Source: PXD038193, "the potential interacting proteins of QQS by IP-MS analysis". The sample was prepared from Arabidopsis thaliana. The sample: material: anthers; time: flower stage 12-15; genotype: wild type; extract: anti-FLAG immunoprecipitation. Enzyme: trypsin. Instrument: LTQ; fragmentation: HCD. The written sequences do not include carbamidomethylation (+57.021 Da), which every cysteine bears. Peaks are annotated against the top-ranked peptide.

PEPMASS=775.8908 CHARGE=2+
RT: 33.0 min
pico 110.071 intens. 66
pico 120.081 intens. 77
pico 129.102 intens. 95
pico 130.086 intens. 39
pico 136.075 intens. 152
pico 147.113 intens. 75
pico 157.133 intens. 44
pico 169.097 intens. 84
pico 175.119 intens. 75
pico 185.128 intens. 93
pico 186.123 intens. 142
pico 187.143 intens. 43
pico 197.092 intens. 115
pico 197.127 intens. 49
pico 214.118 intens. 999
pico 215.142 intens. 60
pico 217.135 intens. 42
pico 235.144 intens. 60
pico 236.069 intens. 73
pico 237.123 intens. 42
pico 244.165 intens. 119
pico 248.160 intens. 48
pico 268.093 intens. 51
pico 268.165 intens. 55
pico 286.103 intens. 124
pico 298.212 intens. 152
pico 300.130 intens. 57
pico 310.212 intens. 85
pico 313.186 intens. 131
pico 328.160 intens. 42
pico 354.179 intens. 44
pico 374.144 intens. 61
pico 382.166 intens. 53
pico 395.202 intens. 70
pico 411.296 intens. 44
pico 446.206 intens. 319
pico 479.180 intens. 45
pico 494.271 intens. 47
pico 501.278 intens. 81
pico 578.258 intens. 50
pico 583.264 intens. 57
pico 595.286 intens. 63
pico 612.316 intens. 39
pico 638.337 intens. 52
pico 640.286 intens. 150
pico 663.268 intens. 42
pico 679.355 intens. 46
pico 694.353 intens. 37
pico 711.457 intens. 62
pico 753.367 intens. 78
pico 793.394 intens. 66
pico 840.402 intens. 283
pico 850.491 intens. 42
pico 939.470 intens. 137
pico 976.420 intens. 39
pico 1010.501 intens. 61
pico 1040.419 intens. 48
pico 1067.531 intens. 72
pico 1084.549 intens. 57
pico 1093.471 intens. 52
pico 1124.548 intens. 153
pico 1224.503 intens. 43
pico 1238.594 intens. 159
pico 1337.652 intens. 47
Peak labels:
* 236.069 = y2
* 446.206 = y4
* 583.264 = y5
* 640.286 = y6
* 753.367 = y7
* 840.402 = y8
* 939.470 = y9
* 1010.501 = y10
* 1067.531 = y11
* 1124.548 = y12
* 1238.594 = y13
* 1337.652 = y14
* 214.118 = b2
* 313.186 = b3
* 197.092 = b2-NH3
* 595.286 = b7-NH3
* 694.353 = b8-NH3
* 186.123 = a2
* 268.165 = internal-PLG
* 300.130 = internal-NGGA
* 328.160 = internal-NVN
* 395.202 = internal-SLGH
* 110.071 = immonium H
ID: VNVNGGAVSLGHPLGC
ID confidence: secure, 99%
Next best: none close
Error: -0.0 ppm | Share of listed intensity explained: 56% | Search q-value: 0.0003 | Precursor neutral mass: 1549.767 Da | Order taken from the database: V1-N2, P13-L14, G15-C16